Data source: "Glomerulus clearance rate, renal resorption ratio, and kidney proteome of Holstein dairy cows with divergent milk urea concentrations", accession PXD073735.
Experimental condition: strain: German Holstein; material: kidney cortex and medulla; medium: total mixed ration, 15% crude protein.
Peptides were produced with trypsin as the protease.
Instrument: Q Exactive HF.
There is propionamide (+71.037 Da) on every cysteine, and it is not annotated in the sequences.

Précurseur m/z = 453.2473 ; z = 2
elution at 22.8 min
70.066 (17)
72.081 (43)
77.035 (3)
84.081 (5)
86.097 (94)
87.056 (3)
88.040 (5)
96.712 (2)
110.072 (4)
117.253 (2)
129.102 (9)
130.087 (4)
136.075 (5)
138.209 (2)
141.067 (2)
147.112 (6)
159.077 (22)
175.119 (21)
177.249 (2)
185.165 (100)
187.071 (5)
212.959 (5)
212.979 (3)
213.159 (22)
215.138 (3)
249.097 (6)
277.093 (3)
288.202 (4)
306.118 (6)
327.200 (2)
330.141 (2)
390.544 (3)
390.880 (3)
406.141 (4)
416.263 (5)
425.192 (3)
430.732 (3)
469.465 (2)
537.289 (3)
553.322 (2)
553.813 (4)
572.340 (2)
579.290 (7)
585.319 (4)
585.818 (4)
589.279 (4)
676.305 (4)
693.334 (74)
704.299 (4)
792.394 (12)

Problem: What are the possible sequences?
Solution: LVNM[+31.9898]QLR
Confidence in the match: good
Competing matches: none found

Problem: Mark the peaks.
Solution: 72.08 = imm V | 86.10 = imm L/I | 87.06 = imm N | 175.12 = y1 | 185.17 = a2 | 213.16 = b2 | 288.20 = y2 | 327.20 = b3 | 406.14 = int. NM[+31.9898]Q | 416.26 = y3 | 579.29 = y4 | 676.31 = y5-NH3 | 693.33 = y5 | 792.39 = y6

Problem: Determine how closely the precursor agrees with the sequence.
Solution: The m/z calculates to 453.2473, so the error is 0.0 ppm.

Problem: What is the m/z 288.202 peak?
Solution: The identity of the m/z 288.202 peak is y2: the last 2 residues (LR), charge 1+.

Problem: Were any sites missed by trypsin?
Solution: It has none.

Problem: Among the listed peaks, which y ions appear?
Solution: y1, y2, y3, y4, y5 and y6.